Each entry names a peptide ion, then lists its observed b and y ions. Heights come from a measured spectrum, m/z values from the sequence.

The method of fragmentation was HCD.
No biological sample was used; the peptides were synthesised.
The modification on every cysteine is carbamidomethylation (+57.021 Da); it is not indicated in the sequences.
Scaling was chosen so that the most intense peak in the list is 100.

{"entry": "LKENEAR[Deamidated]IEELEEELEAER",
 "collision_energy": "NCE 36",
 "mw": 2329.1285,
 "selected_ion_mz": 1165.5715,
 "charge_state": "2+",
 "moz": [175.119, 242.186, 304.162, 371.229, 375.199, 485.272, 504.241, 614.314, 617.325, 685.352, 728.370, 746.368, 875.411, 1004.453, 1117.537, 1246.580, 1375.622, 1488.706],
 "rel_int": [30, 21, 7, 21, 33, 10, 15, 17, 28, 20, 3, 28, 31, 32, 45, 45, 95, 100],
 "ann": ["y1", "b2", "y2", "b3", "y3", "b4", "y4", "b5", "y5", "b6", "b12^2", "y6", "y7", "y8", "y9", "y10", "y11", "y12"]}

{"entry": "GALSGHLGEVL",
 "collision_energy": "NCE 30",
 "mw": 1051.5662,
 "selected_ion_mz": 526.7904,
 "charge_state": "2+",
 "moz": [129.066, 132.102, 231.170, 242.150, 329.182, 411.709, 462.761, 523.262, 530.318, 636.346, 667.377, 693.368, 724.399, 811.431, 822.410, 921.479, 924.515],
 "rel_int": [15, 86, 27, 16, 9, 4, 7, 9, 4, 13, 7, 8, 16, 50, 100, 61, 15],
 "ann": ["b2", "y1", "y2", "b3", "b4", "b9^2", "y9^2", "b6", "y5", "b7", "y6", "b8", "y7", "y8", "b9", "b10", "y9"]}

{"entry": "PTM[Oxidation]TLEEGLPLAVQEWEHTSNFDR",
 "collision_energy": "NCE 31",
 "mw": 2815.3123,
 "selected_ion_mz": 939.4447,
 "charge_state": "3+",
 "moz": [175.119, 199.108, 346.143, 447.191, 739.337, 866.408, 876.396, 914.934, 971.476, 988.466, 999.987, 1005.438, 1064.508, 1129.030, 1191.518, 1320.560, 1448.619, 1547.687, 1828.861],
 "rel_int": [22, 10, 8, 23, 24, 7, 22, 100, 23, 22, 20, 24, 9, 26, 19, 19, 19, 10, 16],
 "ann": ["y1", "b2", "b3", "b4", "y6", "y14^2", "y7", "y15^2", "y16^2", "b9", "y17^2", "y8", "y18^2", "y19^2", "y9", "y10", "y11", "y12", "y15"]}

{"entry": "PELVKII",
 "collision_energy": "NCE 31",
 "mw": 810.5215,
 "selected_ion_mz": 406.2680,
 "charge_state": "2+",
 "moz": [132.102, 227.103, 245.186, 340.187, 340.721, 373.281, 439.255, 472.349, 567.350, 585.433, 680.434, 714.476],
 "rel_int": [32, 86, 19, 100, 15, 20, 38, 8, 13, 6, 7, 6],
 "ann": ["y1", "b2", "y2", "b3", "b6^2", "y3", "b4", "y4", "b5", "y5", "b6", "y6"]}

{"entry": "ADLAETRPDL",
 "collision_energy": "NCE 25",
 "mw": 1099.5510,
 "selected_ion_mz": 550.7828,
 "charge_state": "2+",
 "moz": [132.102, 187.071, 300.155, 344.182, 371.193, 379.196, 401.209, 457.751, 500.235, 500.283, 515.264, 601.330, 730.373, 757.384, 801.410, 914.494, 969.464, 1029.521],
 "rel_int": [1, 12, 46, 22, 19, 2, 2, 26, 4, 8, 2, 50, 100, 21, 98, 20, 3, 4],
 "ann": ["y1", "b2", "b3", "y3", "b4", "b7^2", "y7^2", "y8^2", "b5", "y4", "y9^2", "y5", "y6", "b7", "y7", "y8", "b9", "y9"]}

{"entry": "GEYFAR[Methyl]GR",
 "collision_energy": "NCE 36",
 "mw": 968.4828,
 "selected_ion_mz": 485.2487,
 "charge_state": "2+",
 "moz": [175.119, 187.071, 232.140, 310.685, 350.135, 392.217, 456.738, 473.294, 620.363, 783.426],
 "rel_int": [29, 56, 28, 11, 34, 100, 13, 4, 9, 9],
 "ann": ["y1", "b2", "y2", "y5^2", "b3", "y6^2", "y7^2", "y4", "y5", "y6"]}

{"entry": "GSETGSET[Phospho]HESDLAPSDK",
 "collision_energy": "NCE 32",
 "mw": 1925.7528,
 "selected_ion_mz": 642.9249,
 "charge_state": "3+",
 "moz": [145.061, 147.113, 223.616, 262.140, 274.103, 349.172, 375.151, 446.225, 517.262, 549.757, 630.346, 745.373, 748.301, 776.812, 827.336, 832.405, 961.447],
 "rel_int": [17, 16, 4, 13, 8, 6, 7, 100, 26, 5, 19, 9, 9, 25, 35, 18, 24],
 "ann": ["b2", "y1", "y4^2", "y2", "b3", "y3", "b4", "y4", "y5", "y10^2", "y6", "y7", "y13^2", "y14^2", "y15^2", "y8", "y9"]}

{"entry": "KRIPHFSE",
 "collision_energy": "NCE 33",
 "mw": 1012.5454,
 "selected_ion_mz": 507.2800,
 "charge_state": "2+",
 "moz": [148.060, 235.092, 285.203, 316.703, 382.161, 390.237, 398.287, 433.753, 495.340, 519.220, 616.273, 632.399, 729.357, 779.468, 885.458],
 "rel_int": [12, 28, 18, 85, 13, 100, 13, 41, 5, 10, 11, 86, 4, 7, 4],
 "ann": ["y1", "y2", "b2", "b5^2", "y3", "b6^2", "b3", "b7^2", "b4", "y4", "y5", "b5", "y6", "b6", "y7"]}

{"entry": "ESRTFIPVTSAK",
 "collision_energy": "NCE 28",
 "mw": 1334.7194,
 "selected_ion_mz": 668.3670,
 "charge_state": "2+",
 "moz": [147.113, 218.150, 305.182, 373.183, 406.230, 416.222, 465.756, 516.280, 602.351, 603.846, 621.299, 715.435, 734.383, 862.503, 930.504, 963.551, 1031.552, 1118.584, 1189.621],
 "rel_int": [46, 37, 50, 5, 46, 32, 12, 13, 82, 99, 6, 9, 100, 4, 51, 6, 26, 29, 46],
 "ann": ["y1", "y2", "y3", "b3", "y4", "b7^2", "b8^2", "b9^2", "y6", "y11^2", "b5", "y7", "b6", "y8", "b8", "y9", "b9", "b10", "b11"]}